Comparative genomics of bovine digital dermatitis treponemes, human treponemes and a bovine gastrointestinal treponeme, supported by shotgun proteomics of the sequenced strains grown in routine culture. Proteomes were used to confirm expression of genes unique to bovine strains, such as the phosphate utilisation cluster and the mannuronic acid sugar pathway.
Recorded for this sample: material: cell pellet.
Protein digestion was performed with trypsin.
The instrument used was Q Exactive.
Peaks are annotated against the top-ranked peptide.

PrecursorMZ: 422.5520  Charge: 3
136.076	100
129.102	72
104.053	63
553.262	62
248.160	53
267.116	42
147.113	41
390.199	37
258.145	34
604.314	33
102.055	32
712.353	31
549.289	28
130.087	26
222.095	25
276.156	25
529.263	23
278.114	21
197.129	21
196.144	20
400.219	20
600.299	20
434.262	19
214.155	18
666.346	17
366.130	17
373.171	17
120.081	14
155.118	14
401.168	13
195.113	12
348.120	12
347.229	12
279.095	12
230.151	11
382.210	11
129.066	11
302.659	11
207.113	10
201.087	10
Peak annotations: {"immonium Y": 136.08, "y1-H2O": 129.10, "y4": 553.26, "y1": 147.11, "y3": 390.20, "y2-H2O": 258.15, "immonium E": 102.06, "y1-NH3": 130.09, "y2": 276.16, "b5": 529.26, "internal YN": 278.11, "b4": 400.22, "b6": 600.30, "y5": 666.35, "y3-NH3": 373.17, "internal AAEE": 401.17, "b4-H2O": 382.21, "internal AE": 201.09}
Leading candidate: KAAEEALYNEK
Conf.: 99%
Molecular formula: C55H88N14O20 | Calculated monoisotopic mass: 1264.6299 Da | Mass error: +3.3 ppm | Matched intensity: 54% | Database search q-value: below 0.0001 | Precursor neutral mass: 1264.634 Da | Stretches of unproven order: K1-E4